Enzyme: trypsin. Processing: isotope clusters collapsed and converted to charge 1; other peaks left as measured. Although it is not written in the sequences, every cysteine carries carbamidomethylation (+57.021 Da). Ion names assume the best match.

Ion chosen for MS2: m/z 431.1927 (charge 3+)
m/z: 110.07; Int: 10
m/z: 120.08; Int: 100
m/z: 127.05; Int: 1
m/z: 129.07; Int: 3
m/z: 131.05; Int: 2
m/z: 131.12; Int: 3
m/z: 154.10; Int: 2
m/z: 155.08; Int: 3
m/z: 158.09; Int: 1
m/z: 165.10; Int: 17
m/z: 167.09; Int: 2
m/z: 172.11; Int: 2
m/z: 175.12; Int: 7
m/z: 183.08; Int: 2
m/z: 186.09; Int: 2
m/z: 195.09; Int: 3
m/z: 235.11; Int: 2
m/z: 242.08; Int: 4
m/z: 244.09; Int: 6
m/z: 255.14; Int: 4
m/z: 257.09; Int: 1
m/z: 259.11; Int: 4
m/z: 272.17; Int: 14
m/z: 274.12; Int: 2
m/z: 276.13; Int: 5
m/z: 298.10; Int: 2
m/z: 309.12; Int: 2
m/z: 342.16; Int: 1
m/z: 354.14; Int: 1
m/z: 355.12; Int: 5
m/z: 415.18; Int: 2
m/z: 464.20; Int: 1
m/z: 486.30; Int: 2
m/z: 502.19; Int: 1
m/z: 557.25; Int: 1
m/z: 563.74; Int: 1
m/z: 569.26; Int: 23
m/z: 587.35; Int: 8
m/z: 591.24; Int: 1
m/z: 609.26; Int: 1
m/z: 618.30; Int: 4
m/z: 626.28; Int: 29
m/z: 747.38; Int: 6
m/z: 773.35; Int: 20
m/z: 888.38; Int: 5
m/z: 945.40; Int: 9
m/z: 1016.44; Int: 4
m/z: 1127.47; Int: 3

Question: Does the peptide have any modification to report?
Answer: No.

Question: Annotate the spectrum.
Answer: 175.12 (y1 +R) | 272.17 (y2 +P) | 569.26 (y4 +HC) | 626.28 (y5 +G) | 773.35 (y6 +F) | 888.38 (y7 +D) | 945.40 (y8 +G) | 1016.44 (y9 +A) | 276.13 (b2 +FQ) | 158.09 (y1-NH3) | 255.14 (y2-NH3) | 415.18 (y3-NH3) | 609.26 (y5-NH3) | 464.20 (y8-H2O++) | 1127.47 (y10-NH3) | 563.74 (y10-H2O++) | 259.11 (b2-NH3) | 502.19 (b5-NH3) | 129.07 (internal AG) | 167.09 (internal GH-CO) | 195.09 (internal GH) | 244.09 (internal AGD) | 298.10 (internal HC) | 342.16 (internal FGH) | 355.12 (internal GHC) | 110.07 (immonium H) | 120.08 (immonium F)

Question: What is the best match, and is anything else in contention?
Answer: FQAGDFGHCPR
P(correct): 99%
Next best: none

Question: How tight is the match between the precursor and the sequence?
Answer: Computed m/z 431.1927, giving -0.1 ppm error.